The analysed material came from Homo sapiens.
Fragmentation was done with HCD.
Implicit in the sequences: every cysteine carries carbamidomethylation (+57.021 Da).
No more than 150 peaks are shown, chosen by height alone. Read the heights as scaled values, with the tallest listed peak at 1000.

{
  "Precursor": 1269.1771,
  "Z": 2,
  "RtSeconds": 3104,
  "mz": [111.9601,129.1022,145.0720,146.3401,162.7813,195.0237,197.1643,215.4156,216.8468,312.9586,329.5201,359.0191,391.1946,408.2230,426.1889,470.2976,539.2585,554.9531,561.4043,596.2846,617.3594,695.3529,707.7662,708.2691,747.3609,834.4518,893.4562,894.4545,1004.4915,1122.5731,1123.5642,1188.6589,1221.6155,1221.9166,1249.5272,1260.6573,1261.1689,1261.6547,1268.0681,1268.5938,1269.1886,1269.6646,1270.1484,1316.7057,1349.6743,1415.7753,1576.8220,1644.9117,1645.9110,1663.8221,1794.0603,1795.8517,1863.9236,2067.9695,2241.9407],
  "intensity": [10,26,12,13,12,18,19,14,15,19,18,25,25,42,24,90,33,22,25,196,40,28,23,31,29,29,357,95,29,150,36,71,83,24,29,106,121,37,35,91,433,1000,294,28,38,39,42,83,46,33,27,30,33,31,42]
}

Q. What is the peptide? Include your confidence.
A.
1. KLLDFGSLSNLQVTQPTVGMNFK 0.99

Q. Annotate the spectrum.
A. 893.4562 -> y8 | 596.2846 -> y5 | 1122.5731 -> y10 | 1261.1689 -> precursor-NH3^2+i | 1260.6573 -> precursor-NH3^2 | 894.4545 -> y8+i | 470.2976 -> b4 | 1644.9117 -> b15 | 1221.6155 -> y11 | 1188.6589 -> b11 | 1645.9110 -> b15+i | 1576.8220 -> y14 | 408.2230 -> y3 | 617.3594 -> b5 | 1415.7753 -> b13 | 1349.6743 -> y12 | 1863.9236 -> y17 | 1663.8221 -> y15 | 539.2585 -> y4 | 1004.4915 -> y9-NH3 | 695.3529 -> y6 | 1316.7057 -> b12 | 129.1022 -> y1-H2O | 391.1946 -> y3-NH3

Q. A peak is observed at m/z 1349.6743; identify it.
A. The peak at m/z 1349.6743 is assigned to y12, which represents the last 12 residues (QVTQPTVGMNFK), charge 1+.

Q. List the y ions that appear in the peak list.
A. y3, y4, y5, y6, y8, y10, y11, y12, y14, y15 and y17.

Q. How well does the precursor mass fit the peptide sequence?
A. The calculated value is m/z 1269.1752, and the resulting error is +1.5 ppm.

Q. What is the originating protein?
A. Small ribosomal subunit protein eS17 (RPS17, P08708), residues 107 to 129.